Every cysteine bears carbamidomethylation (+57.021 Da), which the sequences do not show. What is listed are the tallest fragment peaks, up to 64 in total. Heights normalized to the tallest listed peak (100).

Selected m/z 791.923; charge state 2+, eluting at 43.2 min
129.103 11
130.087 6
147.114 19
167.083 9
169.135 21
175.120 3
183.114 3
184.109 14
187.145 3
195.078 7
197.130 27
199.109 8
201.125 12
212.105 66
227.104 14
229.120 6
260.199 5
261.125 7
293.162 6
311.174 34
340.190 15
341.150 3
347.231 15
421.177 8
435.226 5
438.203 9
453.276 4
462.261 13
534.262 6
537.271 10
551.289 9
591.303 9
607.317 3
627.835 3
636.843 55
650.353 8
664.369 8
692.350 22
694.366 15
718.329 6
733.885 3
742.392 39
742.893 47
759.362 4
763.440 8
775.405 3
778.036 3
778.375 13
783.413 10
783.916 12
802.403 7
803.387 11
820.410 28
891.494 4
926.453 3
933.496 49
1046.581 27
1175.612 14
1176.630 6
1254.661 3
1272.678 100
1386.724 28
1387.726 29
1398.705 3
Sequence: VPNPELLQTEDSLK (0.99)
Modified residues: none
Chemical formula: C69H115N17O25
Theoretical neutral mass: 1581.8250 Da
Residues the ladder does not order: P4-E5
Peak annotations:
129.103 11 y1-18
130.087 6 y1-17
147.114 19 y1
167.083 9 unknown
169.135 21 a2
175.120 3 unknown
183.114 3 int SL-18
184.109 14 int PN-28
187.145 3 unknown
195.078 7 unknown
197.130 27 b2
199.109 8 int PE-28
201.125 12 int SL
212.105 66 int PN
227.104 14 int PE
229.120 6 unknown
260.199 5 y2
261.125 7 unknown
293.162 6 b3-18
311.174 34 b3
340.190 15 int PEL
341.150 3 int NPE
347.231 15 y3
421.177 8 unknown
435.226 5 unknown
438.203 9 int PNPE
453.276 4 int PELL
462.261 13 y4
534.262 6 unknown
537.271 10 b5
551.289 9 int PNPEL
591.303 9 y5
607.317 3 unknown
627.835 3 y11-18^2+
636.843 55 y11^2+
650.353 8 b6
664.369 8 int PNPELL
692.350 22 y6
694.366 15 unknown
718.329 6 unknown
733.885 3 y13-17^2+
742.392 39 y13^2+
742.893 47 y13^2+ M+1
759.362 4 unknown
763.440 8 b7
775.405 3 unknown
778.036 3 unknown
778.375 13 unknown
783.413 10 prec-17^2+
783.916 12 prec-17^2+ M+1
802.403 7 y7-18
803.387 11 y7-17
820.410 28 y7
891.494 4 b8
926.453 3 unknown
933.496 49 y8
1046.581 27 y9
1175.612 14 unknown
1176.630 6 unknown
1254.661 3 y11-18
1272.678 100 y11
1386.724 28 y12
1387.726 29 y12 M+1
1398.705 3 unknown

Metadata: Sample species: Homo sapiens. Acquired with HCD fragmentation.